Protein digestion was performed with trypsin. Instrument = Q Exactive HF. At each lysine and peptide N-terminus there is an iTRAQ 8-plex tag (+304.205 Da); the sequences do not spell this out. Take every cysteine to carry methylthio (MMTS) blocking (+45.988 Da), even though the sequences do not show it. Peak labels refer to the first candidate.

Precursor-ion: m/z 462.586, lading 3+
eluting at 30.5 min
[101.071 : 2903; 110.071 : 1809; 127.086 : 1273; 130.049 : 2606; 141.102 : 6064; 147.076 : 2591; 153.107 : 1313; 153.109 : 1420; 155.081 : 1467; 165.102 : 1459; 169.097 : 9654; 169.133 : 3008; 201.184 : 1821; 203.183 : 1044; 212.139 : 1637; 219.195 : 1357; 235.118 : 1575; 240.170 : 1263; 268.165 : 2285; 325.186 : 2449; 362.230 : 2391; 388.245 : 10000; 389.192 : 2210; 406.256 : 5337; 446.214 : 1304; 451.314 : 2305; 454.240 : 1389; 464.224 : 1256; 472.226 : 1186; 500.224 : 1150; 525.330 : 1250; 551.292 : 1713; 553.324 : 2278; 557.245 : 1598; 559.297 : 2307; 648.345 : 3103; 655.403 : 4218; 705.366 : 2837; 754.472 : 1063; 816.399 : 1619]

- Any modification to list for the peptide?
  No.

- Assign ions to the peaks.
  y1 +Q at 147.076, y4 +HGI at 454.240, y5 +P at 551.292, y6 +P at 648.345, y7 +G at 705.366, b1 +T at 406.256, b2 +F at 553.324, y1-NH3 at 130.049, y8-NH3 at 816.399, a2 at 525.330, int. GPPH at 389.192, immonium Q at 101.071, immonium H at 110.071

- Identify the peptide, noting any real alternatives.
    TFQGPPHGIQ 0.99

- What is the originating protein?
  Ribulose bisphosphate carboxylase large chain (rbcL, P11383), residues 147 to 156 (shared; other genes: 15).

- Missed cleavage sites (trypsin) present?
  No missed sites.

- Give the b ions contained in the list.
  b1 and b2.